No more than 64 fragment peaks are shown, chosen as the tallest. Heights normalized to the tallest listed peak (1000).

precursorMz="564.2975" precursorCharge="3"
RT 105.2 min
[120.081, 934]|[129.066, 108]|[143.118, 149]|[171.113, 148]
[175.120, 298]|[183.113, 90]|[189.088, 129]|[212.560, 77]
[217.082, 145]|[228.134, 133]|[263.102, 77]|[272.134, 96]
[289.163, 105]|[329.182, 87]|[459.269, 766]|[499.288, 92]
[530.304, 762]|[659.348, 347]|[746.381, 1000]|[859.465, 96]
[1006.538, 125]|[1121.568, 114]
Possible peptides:
- GAVTGLADFLSEAGLNR, probability 99%
Molecular formula: C73H119N21O25
Calculated monoisotopic mass: 1689.8686 Da
Mass error: +1.2 ppm
Share of listed intensity explained: 97%
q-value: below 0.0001
Peak assignments: y_1 = 175.120 | y_2 = 289.163 | y_4 = 459.269 | y_5 = 530.304 | y_6 = 659.348 | y_7 = 746.381 | y_8 = 859.465 | y_9 = 1006.538 | y_10 = 1121.568 | b_2 = 129.066 | b_3 = 228.134 | b_4 = 329.182 | b_6 = 499.288 | y_2-NH3 = 272.134 | internal-AV-CO = 143.118 | internal-AV = 171.113 | internal-SE-CO = 189.088 | internal-SE = 217.082 | internal-DF = 263.102 | immonium F = 120.081

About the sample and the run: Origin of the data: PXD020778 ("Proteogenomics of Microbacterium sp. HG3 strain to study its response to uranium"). In terms of species, the sample is from Microbacterium sp. Sample details: strain: HG3. Enzyme: trypsin. Which instrument? Q Exactive HF.